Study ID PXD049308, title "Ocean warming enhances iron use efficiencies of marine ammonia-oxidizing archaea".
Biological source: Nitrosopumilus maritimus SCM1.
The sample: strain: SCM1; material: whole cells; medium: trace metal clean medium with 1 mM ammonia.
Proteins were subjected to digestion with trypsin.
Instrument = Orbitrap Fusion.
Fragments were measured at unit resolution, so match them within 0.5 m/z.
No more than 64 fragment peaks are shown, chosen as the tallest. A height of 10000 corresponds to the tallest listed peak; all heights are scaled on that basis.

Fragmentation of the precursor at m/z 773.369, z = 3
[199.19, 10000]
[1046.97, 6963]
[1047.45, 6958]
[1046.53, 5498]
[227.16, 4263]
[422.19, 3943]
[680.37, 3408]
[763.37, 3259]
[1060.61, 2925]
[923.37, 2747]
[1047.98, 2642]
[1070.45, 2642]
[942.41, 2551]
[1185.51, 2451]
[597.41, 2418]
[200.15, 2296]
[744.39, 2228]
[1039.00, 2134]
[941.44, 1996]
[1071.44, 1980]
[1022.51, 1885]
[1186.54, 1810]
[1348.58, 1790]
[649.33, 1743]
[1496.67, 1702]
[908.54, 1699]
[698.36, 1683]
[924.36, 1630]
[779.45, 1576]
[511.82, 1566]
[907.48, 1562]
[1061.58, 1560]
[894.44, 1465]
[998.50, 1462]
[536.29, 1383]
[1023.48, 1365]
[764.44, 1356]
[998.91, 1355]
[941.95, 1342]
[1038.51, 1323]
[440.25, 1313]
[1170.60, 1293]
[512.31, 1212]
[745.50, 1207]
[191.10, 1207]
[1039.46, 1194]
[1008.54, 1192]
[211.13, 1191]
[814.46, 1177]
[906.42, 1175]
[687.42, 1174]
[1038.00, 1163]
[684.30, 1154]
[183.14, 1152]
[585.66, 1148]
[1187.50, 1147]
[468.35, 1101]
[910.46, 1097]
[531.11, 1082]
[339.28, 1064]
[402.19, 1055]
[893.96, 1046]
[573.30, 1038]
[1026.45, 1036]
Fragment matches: [(422.19, "y3+ +C[Carbamidomethyl]DK"), (649.33, "y5+ +NL"), (763.37, "y6+ +N"), (923.37, "y7+ +C[Carbamidomethyl]"), (1070.45, "y8+ +F"), (1185.51, "y9+ +D"), (1348.58, "y10+ +Y"), (941.44, "y14++"), (1046.53, "y16++ +PL"), (227.16, "b2+ +II"), (199.19, "a2+"), (698.36, "b11++ or y16+++"), (764.44, "y6+ M+1"), (924.36, "y7+ M+1"), (1071.44, "y8+ M+1"), (1186.54, "y9+ M+1")]
ID: IIPLKEEFYDFC[Carbamidomethyl]NNLC[Carbamidomethyl]DK
How sure: firm
PTMs: carbamidomethylation on C12 and carbamidomethylation on C16
Calculated monoisotopic mass: 2317.0759 Da
Share of listed intensity explained: 37%
Backbone bonds with an ion: 9 of 17
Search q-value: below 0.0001
From protein: Threonine--tRNA ligase (thrS, A9A2B1)
Precursor neutral mass: 2317.085 Da
Stretches of unproven order: P3-L4, K5-F8, N14-L15, C16-K18